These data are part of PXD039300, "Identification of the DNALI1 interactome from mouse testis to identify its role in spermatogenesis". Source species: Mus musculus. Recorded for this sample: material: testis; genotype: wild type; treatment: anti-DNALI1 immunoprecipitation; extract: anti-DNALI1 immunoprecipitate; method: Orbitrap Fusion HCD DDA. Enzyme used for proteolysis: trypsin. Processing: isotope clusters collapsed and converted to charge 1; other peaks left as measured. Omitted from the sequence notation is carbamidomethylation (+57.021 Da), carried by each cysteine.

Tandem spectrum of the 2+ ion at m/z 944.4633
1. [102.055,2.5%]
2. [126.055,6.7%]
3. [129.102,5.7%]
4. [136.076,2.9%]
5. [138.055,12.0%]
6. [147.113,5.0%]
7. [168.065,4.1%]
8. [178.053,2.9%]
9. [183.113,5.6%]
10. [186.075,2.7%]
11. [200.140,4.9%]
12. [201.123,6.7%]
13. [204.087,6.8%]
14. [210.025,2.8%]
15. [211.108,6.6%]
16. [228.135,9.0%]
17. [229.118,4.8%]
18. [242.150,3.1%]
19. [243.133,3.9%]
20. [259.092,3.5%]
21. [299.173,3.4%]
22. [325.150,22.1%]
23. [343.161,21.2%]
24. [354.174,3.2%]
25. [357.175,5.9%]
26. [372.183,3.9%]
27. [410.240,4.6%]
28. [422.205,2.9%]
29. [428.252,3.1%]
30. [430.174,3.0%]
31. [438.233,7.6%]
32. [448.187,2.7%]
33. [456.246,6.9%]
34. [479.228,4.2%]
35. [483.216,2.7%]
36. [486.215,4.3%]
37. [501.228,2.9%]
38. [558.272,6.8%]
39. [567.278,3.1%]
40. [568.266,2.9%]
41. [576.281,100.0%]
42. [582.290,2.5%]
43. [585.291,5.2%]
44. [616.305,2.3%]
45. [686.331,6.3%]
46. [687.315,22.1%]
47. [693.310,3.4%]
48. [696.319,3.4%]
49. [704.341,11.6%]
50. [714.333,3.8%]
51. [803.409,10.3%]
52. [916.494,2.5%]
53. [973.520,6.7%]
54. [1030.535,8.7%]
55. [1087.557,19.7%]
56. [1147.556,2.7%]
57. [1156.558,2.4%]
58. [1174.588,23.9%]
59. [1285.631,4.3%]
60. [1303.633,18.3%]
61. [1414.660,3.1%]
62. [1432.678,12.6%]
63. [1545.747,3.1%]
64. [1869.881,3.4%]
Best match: EVNLEESGGGLVQPGGSMK [0.99]
Modified residues: none; Chemical formula: C78H130N22O30S; Precursor error: +4.1 ppm; Backbone bonds with an ion: 15 of 18; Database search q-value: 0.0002; Protein match: Anti-carcinoma embryonic antigen heavy chain variable region (A2NMA2); Measured neutral mass: 1886.912 Da
Peak identities:
m/z 147.11: y1
m/z 422.21: y4
m/z 479.23: y5
m/z 576.28: y6
m/z 704.34: y7
m/z 803.41: y8
m/z 916.49: y9
m/z 973.52: y10
m/z 1030.54: y11
m/z 1087.56: y12
m/z 1174.59: y13
m/z 1303.63: y14
m/z 1432.68: y15
m/z 1545.75: y16
m/z 229.12: b2
m/z 343.16: b3
m/z 456.25: b4
m/z 585.29: b5
m/z 714.33: b6
m/z 129.10: y1-H2O
m/z 558.27: y6-H2O
m/z 686.33: y7-H2O
m/z 687.32: y7-NH3
m/z 1285.63: y14-H2O
m/z 1414.66: y15-H2O
m/z 211.11: b2-H2O
m/z 325.15: b3-H2O
m/z 438.23: b4-H2O
m/z 567.28: b5-H2O
m/z 568.27: b5-NH3
m/z 696.32: b6-H2O
m/z 102.06: a1
m/z 201.12: a2
m/z 428.25: a4
m/z 200.14: int(NL-CO)
m/z 228.14: int(NL)
m/z 243.13: int(LE)
m/z 259.09: int(EE)
m/z 357.18: int(NLE)
m/z 430.17: int(PGGSM)